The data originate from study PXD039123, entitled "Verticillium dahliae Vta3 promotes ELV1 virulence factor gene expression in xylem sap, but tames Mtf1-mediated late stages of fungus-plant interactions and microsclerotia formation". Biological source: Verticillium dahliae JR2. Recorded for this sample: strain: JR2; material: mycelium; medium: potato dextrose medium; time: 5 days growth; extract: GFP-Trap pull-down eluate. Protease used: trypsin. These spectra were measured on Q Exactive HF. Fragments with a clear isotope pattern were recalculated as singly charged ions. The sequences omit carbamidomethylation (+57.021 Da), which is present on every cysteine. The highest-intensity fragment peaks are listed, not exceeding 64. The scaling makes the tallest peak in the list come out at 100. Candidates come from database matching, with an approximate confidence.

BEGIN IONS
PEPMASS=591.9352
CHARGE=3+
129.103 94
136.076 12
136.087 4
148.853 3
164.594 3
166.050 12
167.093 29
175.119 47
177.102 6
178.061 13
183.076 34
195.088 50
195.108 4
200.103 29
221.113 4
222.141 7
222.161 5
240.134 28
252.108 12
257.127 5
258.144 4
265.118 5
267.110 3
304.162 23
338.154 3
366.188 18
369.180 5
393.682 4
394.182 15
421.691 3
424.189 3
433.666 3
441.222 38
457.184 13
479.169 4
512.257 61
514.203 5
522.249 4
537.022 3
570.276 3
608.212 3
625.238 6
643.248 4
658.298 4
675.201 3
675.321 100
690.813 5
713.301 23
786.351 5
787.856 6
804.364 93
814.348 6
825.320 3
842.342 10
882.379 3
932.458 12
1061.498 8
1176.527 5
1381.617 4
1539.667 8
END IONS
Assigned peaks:
675.321	y_5
804.364	y_6
512.257	y_4
195.088	internal GH
175.119	y_1
441.222	y_3
183.076	b_2-NH3
200.103	b_2
167.093	internal GH-CO
240.134	internal EK-H2O
304.162	y_2
713.301	b_7
366.188	a_4
394.182	b_4
457.184	internal HGFD
136.076	Y immonium
252.108	internal GHG
932.458	y_7
842.342	b_8
1061.498	y_8
787.856	y_13++
814.348	a_8
786.351	y_6-H2O
257.127	b_3
690.813	y_11++
1176.527	y_9
221.113	y_3++
258.144	internal EK
658.298	y_5-NH3
393.682	y_6-H2O++
522.249	y_8-H2O++
267.110	internal HE
825.320	b_8-NH3
424.189	y_3-NH3
Top hit: AQGHGFDEKEYAHER (confidence 99%)
Theoretical neutral mass: 1772.7867 Da
Precursor mass error: -1.6 ppm
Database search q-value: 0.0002
Neutral mass: 1772.784 Da
Stretches of unproven order: A1-Q2, G5-F6